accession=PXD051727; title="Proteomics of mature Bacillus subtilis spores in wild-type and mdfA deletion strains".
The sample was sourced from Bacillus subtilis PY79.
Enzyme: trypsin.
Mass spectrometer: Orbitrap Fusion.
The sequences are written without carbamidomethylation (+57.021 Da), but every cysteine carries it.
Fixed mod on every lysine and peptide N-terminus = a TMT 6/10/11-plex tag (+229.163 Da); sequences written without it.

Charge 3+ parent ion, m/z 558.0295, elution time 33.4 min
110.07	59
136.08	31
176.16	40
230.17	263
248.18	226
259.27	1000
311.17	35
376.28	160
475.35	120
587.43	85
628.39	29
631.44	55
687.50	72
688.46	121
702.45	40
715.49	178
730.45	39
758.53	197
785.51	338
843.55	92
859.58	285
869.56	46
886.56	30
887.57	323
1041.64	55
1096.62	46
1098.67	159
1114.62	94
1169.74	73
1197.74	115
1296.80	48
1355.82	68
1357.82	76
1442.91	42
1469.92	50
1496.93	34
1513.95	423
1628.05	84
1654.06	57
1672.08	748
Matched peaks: 376.28 -> y1 +K | 475.35 -> y2 +V | 631.44 -> y4 +GV | 688.46 -> y5 +G | 785.51 -> y6 +P | 886.56 -> y7 +T | 587.43 -> b1 +K | 715.49 -> b2 +Q | 887.57 -> b4 +AT | 1041.64 -> b6 +PG | 1098.67 -> b7 +G | 1197.74 -> b8 +V | 1296.80 -> b9 +V | 869.56 -> b4-H2O | 687.50 -> a2 | 758.53 -> a3 | 859.58 -> a4 | 1169.74 -> a8 | 1672.08 -> precursor | 311.17 -> int(PGGV) | 230.17 -> cleaved tag
First choice: KQATPGGVVK
Certainty: confident, 99%
Calculated mass: 1671.0652 Da
Error: +0.9 ppm
From protein: Large ribosomal subunit protein uL14 (rplN, P12875)
Position in protein: 44-53
Organism: Bacillus subtilis
Observed mass: 1671.067 Da
Specificity: one end was not made by the enzyme
Order not shown by the fragments: none